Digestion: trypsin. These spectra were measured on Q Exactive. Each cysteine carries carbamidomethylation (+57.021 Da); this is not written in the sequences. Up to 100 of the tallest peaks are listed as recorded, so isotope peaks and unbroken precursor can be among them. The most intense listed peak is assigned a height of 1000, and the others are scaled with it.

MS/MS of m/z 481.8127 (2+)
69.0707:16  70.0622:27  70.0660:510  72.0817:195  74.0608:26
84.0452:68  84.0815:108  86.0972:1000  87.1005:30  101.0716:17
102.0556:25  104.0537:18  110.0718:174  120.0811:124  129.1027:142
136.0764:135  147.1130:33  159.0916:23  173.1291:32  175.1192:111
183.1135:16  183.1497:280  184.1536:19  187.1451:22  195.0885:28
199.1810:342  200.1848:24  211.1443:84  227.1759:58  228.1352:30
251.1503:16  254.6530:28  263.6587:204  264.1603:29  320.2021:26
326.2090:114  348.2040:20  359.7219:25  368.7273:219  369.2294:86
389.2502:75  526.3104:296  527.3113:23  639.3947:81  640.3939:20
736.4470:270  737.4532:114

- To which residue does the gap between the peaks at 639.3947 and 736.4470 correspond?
  The gap equals 97.0523 and corresponds to proline (P), which has a residue mass of 97.0528.

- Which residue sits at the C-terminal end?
  Residue: arginine (R).

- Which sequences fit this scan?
  #1 LLPIHTLR (0.98)

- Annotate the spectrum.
  70.07 -> Imm-P, 74.06 -> Imm-T, 86.10 -> Imm-L/I, 87.10 -> Imm-L/I 13C, 110.07 -> Imm-H, 175.12 -> y1, 183.15 -> LP-CO internal, 184.15 -> LP-CO internal 13C, 199.18 -> a2, 200.18 -> a2 13C, 211.14 -> LP internal, 227.18 -> b2, 251.15 -> IH internal, 254.65 -> y4-H2O++, 263.66 -> y4++, 264.16 -> y4++ 13C, 320.20 -> y5++, 348.20 -> PIH internal, 359.72 -> y6-H2O++, 368.73 -> y6++, 369.23 -> y6++ 13C, 389.25 -> y3, 526.31 -> y4, 527.31 -> y4 13C, 639.39 -> y5, 640.39 -> y5 13C, 736.45 -> y6, 737.45 -> y6 13C

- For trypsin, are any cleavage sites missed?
  None were missed.